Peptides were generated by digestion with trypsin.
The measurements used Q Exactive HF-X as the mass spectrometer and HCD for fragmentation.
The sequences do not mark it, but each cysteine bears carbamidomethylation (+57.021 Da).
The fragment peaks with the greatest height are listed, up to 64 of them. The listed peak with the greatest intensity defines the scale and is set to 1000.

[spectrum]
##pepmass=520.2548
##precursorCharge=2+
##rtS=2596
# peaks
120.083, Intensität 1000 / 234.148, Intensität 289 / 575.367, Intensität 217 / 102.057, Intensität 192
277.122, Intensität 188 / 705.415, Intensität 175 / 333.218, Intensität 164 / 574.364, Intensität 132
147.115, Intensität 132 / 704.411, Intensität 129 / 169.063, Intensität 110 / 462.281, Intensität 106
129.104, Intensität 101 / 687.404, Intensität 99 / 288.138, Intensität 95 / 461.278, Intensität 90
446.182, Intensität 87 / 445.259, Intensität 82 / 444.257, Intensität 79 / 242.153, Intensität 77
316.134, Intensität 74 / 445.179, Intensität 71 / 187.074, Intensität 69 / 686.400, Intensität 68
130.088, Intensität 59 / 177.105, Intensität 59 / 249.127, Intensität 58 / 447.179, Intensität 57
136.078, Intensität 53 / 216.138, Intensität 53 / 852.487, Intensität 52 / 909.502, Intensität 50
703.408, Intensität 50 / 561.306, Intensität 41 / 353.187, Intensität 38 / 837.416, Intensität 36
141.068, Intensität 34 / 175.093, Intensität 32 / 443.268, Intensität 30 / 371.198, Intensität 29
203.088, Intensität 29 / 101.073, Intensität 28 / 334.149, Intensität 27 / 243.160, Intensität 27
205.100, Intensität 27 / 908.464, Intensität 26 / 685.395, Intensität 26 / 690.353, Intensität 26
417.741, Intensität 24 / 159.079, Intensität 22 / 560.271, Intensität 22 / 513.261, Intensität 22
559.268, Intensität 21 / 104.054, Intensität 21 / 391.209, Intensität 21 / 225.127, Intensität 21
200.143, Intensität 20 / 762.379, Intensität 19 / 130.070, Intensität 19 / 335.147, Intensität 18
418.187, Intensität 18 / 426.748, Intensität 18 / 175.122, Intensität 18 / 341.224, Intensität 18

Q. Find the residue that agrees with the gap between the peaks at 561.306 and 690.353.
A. Difference 129.047, in line with glutamate (E) (residue mass 129.043).

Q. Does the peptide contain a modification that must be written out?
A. None to report.

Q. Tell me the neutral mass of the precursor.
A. Taking the proton mass 1.00728 off the m/z and then multiplying by 2 gives 1038.495 Da.

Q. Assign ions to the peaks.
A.
175.122: y1
561.306: y5
690.353: y6
837.416: y7
908.464: y8
203.088: b2
175.093: a2
102.057: immonium E
104.054: immonium M
120.083: immonium F

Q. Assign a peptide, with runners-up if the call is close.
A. MAFEGLSER
Est. probability: 98%
Lower-ranked matches: none found
Likely co-fragmented peptide: EGFELQVSK (2+), giving y1 147.115, b2 187.074, y2 234.148, y3 333.218, y4 461.278, y5 574.364, y6 703.408